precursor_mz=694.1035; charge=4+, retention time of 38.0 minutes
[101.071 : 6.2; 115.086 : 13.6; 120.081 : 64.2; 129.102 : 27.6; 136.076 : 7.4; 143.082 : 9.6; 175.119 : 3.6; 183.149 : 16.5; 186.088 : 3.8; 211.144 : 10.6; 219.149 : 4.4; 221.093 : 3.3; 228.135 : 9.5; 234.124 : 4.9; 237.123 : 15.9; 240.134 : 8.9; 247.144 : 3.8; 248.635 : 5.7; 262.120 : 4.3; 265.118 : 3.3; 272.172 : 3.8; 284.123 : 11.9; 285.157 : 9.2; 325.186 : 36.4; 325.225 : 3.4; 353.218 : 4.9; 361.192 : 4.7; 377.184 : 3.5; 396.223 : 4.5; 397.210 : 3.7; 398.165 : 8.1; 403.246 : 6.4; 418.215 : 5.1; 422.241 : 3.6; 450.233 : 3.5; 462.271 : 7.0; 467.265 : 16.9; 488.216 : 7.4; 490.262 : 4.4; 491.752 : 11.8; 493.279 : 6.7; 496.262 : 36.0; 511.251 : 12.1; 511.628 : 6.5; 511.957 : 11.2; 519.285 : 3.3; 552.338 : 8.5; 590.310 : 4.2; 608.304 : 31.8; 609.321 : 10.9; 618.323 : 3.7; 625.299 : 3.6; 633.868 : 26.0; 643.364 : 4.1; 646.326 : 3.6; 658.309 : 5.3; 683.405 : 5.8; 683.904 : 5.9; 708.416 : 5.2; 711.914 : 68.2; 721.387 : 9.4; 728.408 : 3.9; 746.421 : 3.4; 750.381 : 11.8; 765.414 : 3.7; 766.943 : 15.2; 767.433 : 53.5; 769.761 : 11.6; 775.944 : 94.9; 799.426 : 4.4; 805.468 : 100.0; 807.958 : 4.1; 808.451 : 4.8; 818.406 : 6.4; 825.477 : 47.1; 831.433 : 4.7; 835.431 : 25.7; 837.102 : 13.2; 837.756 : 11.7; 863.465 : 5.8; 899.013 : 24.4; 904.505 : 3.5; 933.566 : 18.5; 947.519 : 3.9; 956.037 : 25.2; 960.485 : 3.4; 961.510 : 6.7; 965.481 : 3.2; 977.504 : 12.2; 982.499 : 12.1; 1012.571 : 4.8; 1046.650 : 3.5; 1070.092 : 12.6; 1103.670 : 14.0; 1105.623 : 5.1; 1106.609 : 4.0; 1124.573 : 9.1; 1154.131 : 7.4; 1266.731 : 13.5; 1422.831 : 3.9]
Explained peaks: 175.119 -> y(1) +R; 646.326 -> y(6); 643.364 -> y(12)++; 837.102 -> y(22)+++; 265.118 -> b(2) +TY; 237.123 -> a(2); 120.081 -> imm F; 136.076 -> imm Y
Proposed peptide: TYNFTRYADLNELLDAVKKDNGGR 60%; or anything else 40%

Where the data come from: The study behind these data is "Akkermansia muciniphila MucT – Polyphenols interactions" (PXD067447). Sample: Akkermansia muciniphila ATCC BAA-835. The sample: strain: MucT (ATCC BAA-835); material: cells; medium: basal medium; treatment: vehicle control; time: 21 h. The peptides come from proteins digested with trypsin. Which instrument and fragmentation? Orbitrap Exploris 480 and HCD.